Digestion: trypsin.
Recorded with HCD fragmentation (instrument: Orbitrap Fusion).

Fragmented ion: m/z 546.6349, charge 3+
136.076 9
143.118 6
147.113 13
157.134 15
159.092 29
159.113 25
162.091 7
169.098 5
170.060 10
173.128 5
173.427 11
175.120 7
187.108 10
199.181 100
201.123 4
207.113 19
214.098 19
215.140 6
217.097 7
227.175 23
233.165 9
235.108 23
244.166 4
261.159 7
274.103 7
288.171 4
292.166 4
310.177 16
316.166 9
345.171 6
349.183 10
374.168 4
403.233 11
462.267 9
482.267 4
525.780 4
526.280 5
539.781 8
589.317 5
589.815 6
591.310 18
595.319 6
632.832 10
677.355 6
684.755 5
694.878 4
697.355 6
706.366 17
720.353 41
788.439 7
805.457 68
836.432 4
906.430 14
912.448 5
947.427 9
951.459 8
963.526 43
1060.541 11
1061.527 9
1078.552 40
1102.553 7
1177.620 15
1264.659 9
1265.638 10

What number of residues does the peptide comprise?
It has 14 residues.

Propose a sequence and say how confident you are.
IIFSVDGTPIREYK (confidence 0.99)

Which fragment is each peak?
mz,ion
199.181,a2
805.457,y6
963.526,y8
1078.552,y9
159.113,internal SV-CO
227.175,b2
235.108,internal FS
207.113,internal FS-CO
706.366,y12 2+
310.177,y2
1177.620,y10
147.113,y1
403.233,y6 2+
1060.541,y9-H2O
632.832,y11 2+
187.108,internal SV
136.076,Y immonium
1264.659,y11
233.165,internal IF-CO
1061.527,y9-NH3
539.781,y9 2+
217.097,internal FS-H2O
261.159,internal IF
274.103,internal DGT
589.815,y10 2+ isotope
595.319,y4
697.355,y12-H2O 2+
589.317,y10 2+
169.098,internal SV-H2O
482.267,y8 2+
292.166,y2-H2O

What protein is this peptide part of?
Xyloglucan endotransglucosylase/hydrolase (BVRB_013490, A0A0J8B1S3, Beta vulgaris), residues 156 to 169.